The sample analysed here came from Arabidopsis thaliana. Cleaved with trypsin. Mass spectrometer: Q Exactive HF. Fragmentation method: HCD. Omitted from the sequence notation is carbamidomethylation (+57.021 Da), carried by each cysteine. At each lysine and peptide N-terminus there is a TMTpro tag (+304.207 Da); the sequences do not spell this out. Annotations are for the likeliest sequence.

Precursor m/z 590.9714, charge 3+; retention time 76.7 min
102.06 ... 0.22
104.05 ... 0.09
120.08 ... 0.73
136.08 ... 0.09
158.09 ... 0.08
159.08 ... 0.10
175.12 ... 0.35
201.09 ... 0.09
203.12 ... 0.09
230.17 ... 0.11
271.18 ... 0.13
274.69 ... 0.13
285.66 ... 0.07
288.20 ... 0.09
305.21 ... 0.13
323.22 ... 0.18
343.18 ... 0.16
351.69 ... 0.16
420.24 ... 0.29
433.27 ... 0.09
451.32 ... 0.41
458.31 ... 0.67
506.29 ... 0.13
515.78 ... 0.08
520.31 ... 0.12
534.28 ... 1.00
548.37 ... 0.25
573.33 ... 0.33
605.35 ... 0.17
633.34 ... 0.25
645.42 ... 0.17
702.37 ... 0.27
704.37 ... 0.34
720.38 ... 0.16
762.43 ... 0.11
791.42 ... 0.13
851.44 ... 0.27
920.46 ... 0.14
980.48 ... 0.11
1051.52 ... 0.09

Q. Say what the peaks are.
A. 175.12 (y1) | 288.20 (y2) | 458.31 (y4) | 573.33 (y5) | 704.37 (y6) | 851.44 (y7) | 980.48 (y8) | 1051.52 (y9) | 420.24 (b1) | 534.28 (b2) | 720.38 (b4) | 791.42 (b5) | 920.46 (b6) | 158.09 (y1-NH3) | 271.18 (y2-NH3) | 702.37 (b4-H2O) | 506.29 (a2) | 605.35 (a3) | 159.08 (internal SA) | 201.09 (internal AE) | 102.06 (imm. E) | 104.05 (imm. M) | 120.08 (imm. F) | 305.21 (cleaved tag)

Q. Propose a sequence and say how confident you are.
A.
#1 DNVSAEFMDGILR | high

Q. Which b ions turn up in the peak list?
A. b1, b2, b4, b5 and b6.

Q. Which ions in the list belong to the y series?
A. y1, y2, y4, y5, y6, y7, y8 and y9.

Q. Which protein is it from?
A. 26-kD peroxisomal membrane protein (A7VJH1), residues 268 to 280 (shared; other genes: 4).

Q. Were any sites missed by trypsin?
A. Zero missed sites.